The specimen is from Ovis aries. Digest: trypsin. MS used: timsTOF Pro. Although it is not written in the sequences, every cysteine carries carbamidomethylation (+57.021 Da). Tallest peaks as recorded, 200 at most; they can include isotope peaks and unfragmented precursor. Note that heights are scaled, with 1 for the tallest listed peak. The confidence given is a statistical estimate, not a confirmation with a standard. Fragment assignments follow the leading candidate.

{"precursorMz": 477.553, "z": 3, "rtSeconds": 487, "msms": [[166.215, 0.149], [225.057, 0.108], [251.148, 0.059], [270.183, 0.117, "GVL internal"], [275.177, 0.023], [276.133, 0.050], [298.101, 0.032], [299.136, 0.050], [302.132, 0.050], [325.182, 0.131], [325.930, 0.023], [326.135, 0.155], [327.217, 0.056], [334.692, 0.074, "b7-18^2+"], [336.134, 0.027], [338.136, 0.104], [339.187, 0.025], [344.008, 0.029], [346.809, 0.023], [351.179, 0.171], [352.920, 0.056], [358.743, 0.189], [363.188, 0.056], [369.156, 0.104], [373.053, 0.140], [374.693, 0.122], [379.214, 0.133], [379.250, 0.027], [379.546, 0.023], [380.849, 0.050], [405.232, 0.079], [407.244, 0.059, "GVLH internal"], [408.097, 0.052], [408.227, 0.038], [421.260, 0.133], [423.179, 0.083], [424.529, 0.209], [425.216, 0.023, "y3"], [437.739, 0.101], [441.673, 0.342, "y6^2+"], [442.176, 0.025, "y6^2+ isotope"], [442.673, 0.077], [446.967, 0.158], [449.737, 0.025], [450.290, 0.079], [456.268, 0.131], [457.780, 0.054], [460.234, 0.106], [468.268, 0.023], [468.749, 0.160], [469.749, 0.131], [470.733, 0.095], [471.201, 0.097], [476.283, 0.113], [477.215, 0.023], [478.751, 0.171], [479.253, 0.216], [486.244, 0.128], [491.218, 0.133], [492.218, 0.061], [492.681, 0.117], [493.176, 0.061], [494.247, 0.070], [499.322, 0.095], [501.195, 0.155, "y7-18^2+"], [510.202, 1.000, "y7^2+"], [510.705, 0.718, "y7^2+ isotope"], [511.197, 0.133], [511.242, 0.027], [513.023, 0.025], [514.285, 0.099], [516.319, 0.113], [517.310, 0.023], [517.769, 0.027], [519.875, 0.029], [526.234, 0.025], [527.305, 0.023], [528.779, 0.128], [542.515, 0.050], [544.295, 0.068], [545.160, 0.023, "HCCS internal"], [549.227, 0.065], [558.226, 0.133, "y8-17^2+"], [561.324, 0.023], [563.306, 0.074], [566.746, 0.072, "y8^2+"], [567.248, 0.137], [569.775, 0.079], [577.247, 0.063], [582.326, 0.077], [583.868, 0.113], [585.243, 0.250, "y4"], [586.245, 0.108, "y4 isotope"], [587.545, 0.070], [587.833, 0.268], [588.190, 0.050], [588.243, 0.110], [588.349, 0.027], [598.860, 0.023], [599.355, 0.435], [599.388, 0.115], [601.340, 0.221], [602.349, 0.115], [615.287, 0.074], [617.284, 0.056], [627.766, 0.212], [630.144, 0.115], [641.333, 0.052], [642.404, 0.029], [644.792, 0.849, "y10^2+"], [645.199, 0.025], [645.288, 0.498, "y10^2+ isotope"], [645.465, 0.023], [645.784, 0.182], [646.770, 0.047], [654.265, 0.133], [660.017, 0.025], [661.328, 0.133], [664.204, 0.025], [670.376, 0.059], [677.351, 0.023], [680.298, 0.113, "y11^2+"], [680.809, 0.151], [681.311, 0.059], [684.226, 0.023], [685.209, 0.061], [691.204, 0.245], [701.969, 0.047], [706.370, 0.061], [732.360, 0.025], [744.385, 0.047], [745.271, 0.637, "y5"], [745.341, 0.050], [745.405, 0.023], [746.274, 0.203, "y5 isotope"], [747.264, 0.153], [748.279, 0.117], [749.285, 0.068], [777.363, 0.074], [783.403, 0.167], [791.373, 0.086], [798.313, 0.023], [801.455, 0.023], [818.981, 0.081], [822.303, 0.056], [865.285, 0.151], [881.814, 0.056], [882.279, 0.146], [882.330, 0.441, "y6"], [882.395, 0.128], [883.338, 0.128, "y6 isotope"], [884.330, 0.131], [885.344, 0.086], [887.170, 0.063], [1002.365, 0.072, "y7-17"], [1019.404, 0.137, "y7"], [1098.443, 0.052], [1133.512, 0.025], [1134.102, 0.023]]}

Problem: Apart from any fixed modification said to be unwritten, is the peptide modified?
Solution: No, none.

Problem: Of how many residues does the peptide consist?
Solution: Residues: 12.

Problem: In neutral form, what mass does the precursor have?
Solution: 1429.637 Da, which is the difference m/z − 1.00728 multiplied by 3.

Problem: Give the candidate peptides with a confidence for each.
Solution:
1. AAGVLHHCCSYR (prob. 0.99)

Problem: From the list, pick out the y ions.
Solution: y3, y4, y5, y6, y7, y8, y10 and y11.